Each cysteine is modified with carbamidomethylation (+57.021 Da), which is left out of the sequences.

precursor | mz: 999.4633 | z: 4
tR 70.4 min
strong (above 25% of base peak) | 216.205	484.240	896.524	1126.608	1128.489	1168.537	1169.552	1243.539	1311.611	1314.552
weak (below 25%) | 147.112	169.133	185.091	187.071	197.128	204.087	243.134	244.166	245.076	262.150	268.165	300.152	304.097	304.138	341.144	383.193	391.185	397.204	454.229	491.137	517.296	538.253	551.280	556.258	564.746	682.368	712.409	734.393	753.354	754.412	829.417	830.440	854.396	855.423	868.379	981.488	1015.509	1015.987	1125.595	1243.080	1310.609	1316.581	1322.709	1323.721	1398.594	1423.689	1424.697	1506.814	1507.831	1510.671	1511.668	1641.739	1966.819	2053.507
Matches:
  RITAAQALAHAYFAQYHDPDDEPVADPYDQSFESR 90%
Mods: none | Error: +1.2 ppm | Explained intensity: 41% | Bonds covered: 13 of 34 | Source protein: Mitogen-activated protein kinase 14 (MAPK14, A0ABZ3NNI7) | Position in protein: 558-592 | Taxon: Bos taurus
Interpreted peaks: 262.150 y2, 268.165 internal-PVA, 304.138 y5-H2O(2+), 383.193 internal-PVAD, 391.185 y3, 397.204 internal-EPVA, 517.296 b10(2+), 538.253 y4, 564.746 y9(2+), 712.409 b7, 734.393 b14-H2O(2+), 753.354 y6, 868.379 y7, 896.524 b9, 1128.489 y9, 1169.552 b21-H2O(2+), 1243.080 b22(2+), 1243.539 y10, 1314.552 y11, 1510.671 y13, 1511.668 y13 13C, 1966.819 y17

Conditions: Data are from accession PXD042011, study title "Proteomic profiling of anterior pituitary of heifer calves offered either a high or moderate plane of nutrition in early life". The material is from Bos taurus. The sample: material: anterior pituitary; time: 21 weeks of age. Enzyme: trypsin. Fragmentation: HCD; instrument: Q Exactive HF.